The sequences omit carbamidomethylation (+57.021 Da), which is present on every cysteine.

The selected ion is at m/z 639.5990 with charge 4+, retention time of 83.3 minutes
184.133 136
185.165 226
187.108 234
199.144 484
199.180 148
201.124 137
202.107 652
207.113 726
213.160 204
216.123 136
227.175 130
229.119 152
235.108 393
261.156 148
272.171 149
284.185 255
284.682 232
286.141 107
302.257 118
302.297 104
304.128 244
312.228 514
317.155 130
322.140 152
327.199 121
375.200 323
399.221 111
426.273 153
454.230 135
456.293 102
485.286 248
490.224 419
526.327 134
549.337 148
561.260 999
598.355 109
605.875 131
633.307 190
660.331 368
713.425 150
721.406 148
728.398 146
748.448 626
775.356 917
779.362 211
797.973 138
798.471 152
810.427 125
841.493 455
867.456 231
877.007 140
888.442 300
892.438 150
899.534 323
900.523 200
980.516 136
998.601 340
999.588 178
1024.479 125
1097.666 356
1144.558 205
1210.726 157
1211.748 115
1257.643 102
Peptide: VVLVNYGPDEGKLAVILDVADNNK (fairly high, 90%)
Molecular formula: C114H187N29O37
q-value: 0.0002
Protein: Large ribosomal subunit protein eL14 domain-containing protein (Esi_0118_0023, D7FI71)
Location: 12-35
Organism: Ectocarpus siliculosus
Measured neutral mass: 2554.367 Da
Order not fixed by the main ion series: V4-A14, V15-I16, N23-K24
Peak labels:
ion	m/z
y5	561.26
y7	775.36
b3	312.23
b2	199.14
y4	490.22
y6	660.33
y3	375.20
y8	888.44
internal VLVN	426.27
y2	261.16
b14++	728.40
internal LDVA	399.22
internal DVA	286.14

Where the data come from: The sample was obtained from Ectocarpus siliculosus. Experimental condition: strain: Ec32; material: histones from isolated nuclei; extract: acid-extracted histones, SDS-PAGE gel band, protease digest. Proteolytic enzyme: trypsin. Which instrument and fragmentation? Q Exactive HF-X and HCD.